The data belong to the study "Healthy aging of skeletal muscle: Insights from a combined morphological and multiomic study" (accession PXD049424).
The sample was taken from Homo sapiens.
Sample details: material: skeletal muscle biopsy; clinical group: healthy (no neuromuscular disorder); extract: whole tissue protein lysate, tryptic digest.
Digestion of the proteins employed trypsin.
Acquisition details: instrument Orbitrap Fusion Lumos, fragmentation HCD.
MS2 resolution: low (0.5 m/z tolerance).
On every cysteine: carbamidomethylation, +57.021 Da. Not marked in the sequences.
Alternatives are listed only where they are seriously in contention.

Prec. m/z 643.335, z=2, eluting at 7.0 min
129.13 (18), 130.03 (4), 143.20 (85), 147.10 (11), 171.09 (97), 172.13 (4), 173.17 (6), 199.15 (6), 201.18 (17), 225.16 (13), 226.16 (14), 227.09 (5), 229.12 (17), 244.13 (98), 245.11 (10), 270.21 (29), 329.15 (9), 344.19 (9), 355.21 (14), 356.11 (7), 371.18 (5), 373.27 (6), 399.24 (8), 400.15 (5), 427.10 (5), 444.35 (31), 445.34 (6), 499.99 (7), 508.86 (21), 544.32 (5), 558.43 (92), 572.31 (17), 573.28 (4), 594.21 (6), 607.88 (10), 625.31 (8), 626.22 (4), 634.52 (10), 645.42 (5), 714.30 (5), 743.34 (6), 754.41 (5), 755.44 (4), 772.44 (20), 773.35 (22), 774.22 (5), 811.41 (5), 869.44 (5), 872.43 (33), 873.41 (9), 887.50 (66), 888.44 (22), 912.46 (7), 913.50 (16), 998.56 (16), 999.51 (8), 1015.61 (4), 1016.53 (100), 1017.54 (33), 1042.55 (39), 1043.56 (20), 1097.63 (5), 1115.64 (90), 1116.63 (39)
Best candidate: AVVEDEAKAEPK
Probability correct: 0.99
Modifications: none
Molecular formula: C55H92N14O21
Intensity explained: 81%
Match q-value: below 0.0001
Protein: Smoothelin-like protein 1 (SMTNL1, A8MU46)
Residues: 205-216
Organism: Homo sapiens
Annotation:
* 1016.53 = y9+
* 244.13 = y2+
* 171.09 = b2+
* 558.43 = y10++
* 1115.64 = y10+
* 143.20 = a2+
* 887.50 = y8+
* 1042.55 = b10+
* 1116.63 = y10+ M+1
* 1017.54 = y9+ M+1
* 444.35 = y4+
* 270.21 = b3+
* 888.44 = y8+ M+1
* 508.86 = y9++
* 772.44 = y7+
* 1043.56 = b10+ M+1
* 129.13 = y1-H2O+
* 572.31 = y5+
* 998.56 = y9-H2O+
* 913.50 = b9+
* 355.21 = y3-H2O+
* 226.16 = y2-H2O+
* 147.10 = y1+
* 607.88 = y11++
* 634.52 = precursor-H2O++
* 625.31 = b6-H2O+
* 399.24 = b4+
* 445.34 = y4+ M+1
* 373.27 = y3+
* 1097.63 = y10-H2O+
* 869.44 = y8-H2O+
* 714.30 = b7+
* 371.18 = a4+
* 754.41 = y7-H2O+
* 573.28 = y5+ M+1
* 626.22 = b6-H2O+ M+1